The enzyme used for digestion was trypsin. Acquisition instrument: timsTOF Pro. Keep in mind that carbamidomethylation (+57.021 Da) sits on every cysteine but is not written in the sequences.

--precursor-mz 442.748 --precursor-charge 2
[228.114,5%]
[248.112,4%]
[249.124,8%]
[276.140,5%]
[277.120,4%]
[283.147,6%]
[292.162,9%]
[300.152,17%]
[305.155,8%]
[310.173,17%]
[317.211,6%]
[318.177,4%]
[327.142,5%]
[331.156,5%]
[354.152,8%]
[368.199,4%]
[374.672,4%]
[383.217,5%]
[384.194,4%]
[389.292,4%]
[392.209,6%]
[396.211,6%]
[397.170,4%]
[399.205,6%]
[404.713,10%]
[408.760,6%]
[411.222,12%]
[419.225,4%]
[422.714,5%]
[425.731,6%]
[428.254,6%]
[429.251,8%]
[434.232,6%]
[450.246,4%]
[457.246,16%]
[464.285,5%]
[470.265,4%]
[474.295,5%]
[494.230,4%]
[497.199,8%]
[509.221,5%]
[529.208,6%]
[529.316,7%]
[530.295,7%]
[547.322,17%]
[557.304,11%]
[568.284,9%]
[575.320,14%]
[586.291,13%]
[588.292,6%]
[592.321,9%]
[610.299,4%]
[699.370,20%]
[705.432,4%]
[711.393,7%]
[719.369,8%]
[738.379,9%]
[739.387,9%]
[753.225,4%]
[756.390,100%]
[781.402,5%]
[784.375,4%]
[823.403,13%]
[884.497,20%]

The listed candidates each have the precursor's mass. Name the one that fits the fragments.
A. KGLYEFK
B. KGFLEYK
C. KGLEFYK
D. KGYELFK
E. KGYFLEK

KGLEFYK, listed as C.

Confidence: 99%
Labelled peaks:
249.124	int EF-CO
277.120	int EF
310.173	y2
411.222	b4-NH3
428.254	b4
434.232	precursor-NH3++
457.246	y3
547.322	a5
557.304	b5-H2O
568.284	y4-H2O
575.320	b5
586.291	y4
699.370	y5
738.379	b6
756.390	y6